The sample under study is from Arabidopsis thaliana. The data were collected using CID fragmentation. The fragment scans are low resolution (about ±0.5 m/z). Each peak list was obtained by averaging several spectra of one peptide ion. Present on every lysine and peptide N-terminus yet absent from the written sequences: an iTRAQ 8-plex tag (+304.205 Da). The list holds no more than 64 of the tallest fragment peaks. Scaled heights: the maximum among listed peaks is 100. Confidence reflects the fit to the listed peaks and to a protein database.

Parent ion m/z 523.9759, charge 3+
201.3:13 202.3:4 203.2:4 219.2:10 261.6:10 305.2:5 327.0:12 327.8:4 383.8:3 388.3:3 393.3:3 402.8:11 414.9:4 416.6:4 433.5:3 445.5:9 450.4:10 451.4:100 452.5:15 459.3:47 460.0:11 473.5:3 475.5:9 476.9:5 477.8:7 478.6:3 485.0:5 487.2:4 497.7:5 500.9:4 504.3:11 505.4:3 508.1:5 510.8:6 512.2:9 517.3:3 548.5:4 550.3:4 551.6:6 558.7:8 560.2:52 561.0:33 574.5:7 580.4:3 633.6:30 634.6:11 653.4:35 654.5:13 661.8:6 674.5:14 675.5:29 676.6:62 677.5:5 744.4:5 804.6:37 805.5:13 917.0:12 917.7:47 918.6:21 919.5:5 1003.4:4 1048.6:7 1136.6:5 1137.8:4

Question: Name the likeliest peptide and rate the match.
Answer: AVVDDLMAK (prob. 0.99)

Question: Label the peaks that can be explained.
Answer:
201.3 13 ?
202.3 4 ?
203.2 4 ?
219.2 10 ?
261.6 10 ?
305.2 5 ?
327.0 12 ?
327.8 4 ?
383.8 3 y4^2
388.3 3 ?
393.3 3 ?
402.8 11 b5^2
414.9 4 ?
416.6 4 ?
433.5 3 ?
445.5 9 ?
450.4 10 b6-18^2
451.4 100 y1
452.5 15 y1 13C
459.3 47 b6^2
460.0 11 ?
473.5 3 ?
475.5 9 b2
476.9 5 ?
477.8 7 ?
478.6 3 ?
485.0 5 ?
487.2 4 ?
497.7 5 ?
500.9 4 ?
504.3 11 y2-18
505.4 3 ?
508.1 5 ?
510.8 6 ?
512.2 9 ?
517.3 3 ?
548.5 4 y7^2
550.3 4 ?
551.6 6 ?
558.7 8 ?
560.2 52 b8^2
561.0 33 ?
574.5 7 b3
580.4 3 ?
633.6 30 ?
634.6 11 ?
653.4 35 y3
654.5 13 y3 13C
661.8 6 ?
674.5 14 ?
675.5 29 ?
676.6 62 ?
677.5 5 ?
744.4 5 ?
804.6 37 b5
805.5 13 b5 13C
917.0 12 ?
917.7 47 b6
918.6 21 b6 13C
919.5 5 ?
1003.4 4 ?
1048.6 7 b7
1136.6 5 ?
1137.8 4 ?

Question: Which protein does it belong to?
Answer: Pectin acetylesterase 7 (PAE7, Q940J8), residues 149 to 157.

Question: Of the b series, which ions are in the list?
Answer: b2, b3, b5, b6, b7 and b8.

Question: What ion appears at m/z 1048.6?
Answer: m/z 1048.6 is due to b7, that is, the first 7 residues (AVVDDLM), charge 1+.

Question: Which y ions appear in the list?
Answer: y1, y3, y4 and y7.